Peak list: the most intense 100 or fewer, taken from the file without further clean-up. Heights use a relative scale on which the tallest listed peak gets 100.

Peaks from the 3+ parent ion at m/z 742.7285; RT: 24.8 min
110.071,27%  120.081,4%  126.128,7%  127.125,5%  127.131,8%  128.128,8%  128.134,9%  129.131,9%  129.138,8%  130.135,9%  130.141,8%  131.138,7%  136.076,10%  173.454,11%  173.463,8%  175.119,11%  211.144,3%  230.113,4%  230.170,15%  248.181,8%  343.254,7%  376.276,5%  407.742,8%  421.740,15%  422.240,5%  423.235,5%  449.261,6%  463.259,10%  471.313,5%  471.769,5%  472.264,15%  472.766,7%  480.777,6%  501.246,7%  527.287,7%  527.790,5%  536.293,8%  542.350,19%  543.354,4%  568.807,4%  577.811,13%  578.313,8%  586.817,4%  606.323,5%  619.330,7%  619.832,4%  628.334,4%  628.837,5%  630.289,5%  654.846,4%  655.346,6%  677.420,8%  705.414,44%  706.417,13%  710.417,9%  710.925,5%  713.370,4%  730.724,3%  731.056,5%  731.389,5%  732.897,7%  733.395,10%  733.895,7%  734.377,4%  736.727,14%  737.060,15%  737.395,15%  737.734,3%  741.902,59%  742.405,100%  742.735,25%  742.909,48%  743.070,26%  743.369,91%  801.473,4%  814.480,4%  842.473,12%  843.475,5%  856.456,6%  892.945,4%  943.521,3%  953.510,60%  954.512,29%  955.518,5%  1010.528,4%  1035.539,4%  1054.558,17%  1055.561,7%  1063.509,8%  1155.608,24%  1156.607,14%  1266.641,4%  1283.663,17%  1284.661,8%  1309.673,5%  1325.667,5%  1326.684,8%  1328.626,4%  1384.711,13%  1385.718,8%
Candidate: [TMT6plex]-LQAYHTQTTPLIEYYR
Confidence in the match: almost certain, 99%
Lower-ranked matches: none in contention
Modified residues: a TMT 6/10/11-plex tag on the N-terminus
Molecular formula: C100[13C]4H157N24[15N]O29
Error: -2.1 ppm
Bond coverage: 13 of 15
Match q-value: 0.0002
Protein: Adenylate kinase 2, mitochondrial (AK2, P54819)
Organism: Homo sapiens
Precursor neutral mass: 2225.164 Da
Stretches of unproven order: none
Fragment matches: 110.071 is H immonium; 126.128 is tag reporter; 127.125 is tag reporter; 127.131 is tag reporter; 128.128 is tag reporter; 128.134 is tag reporter; 129.131 is tag reporter; 129.138 is tag reporter; 130.135 is tag reporter; 130.141 is tag reporter; 131.138 is tag reporter; 136.076 is Y immonium; 175.119 is y1; 211.144 is int(PL); 230.113 is int(TQ); 230.170 is intact tag; 343.254 is b1; 421.740 is b5++; 422.240 is b5++ M+1; 463.259 is b6-H2O++; 471.313 is b2; 472.264 is b6++; 472.766 is b6++ M+1; 501.246 is y3; 527.287 is b7-H2O++; 527.790 is b7-H2O++ M+1; 536.293 is b7++; 542.350 is b3; 543.354 is b3 M+1; 577.811 is b8-H2O++; 578.313 is b8-H2O++ M+1; 586.817 is b8++; 628.334 is b9-H2O++; 628.837 is b9-H2O++ M+1; 630.289 is y4; 677.420 is a4; 705.414 is b4; 706.417 is b4 M+1; 736.727 is precursor-H2O+++; 737.060 is precursor-H2O+++ M+1; 737.395 is precursor-H2O+++ M+2; 737.734 is precursor-H2O+++ M+3; 742.735 is precursor+++; 743.070 is precursor+++ M+1; 814.480 is a5; 842.473 is b5; 843.475 is b5 M+1; 856.456 is y6; 943.521 is b6; 953.510 is y7; 954.512 is y7 M+1; 955.518 is y7 M+2; 1054.558 is y8; 1055.561 is y8 M+1; 1155.608 is y9; 1156.607 is y9 M+1; 1266.641 is y10-NH3; 1283.663 is y10; 1284.661 is y10 M+1; 1384.711 is y11; 1385.718 is y11 M+1

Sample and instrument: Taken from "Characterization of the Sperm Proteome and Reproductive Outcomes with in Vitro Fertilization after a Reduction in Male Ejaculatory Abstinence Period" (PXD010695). Taxon: Homo sapiens. Experimental condition: material: sperm from semen; clinical group: normal. Proteolysis was carried out with trypsin. Acquired on Orbitrap Fusion with HCD.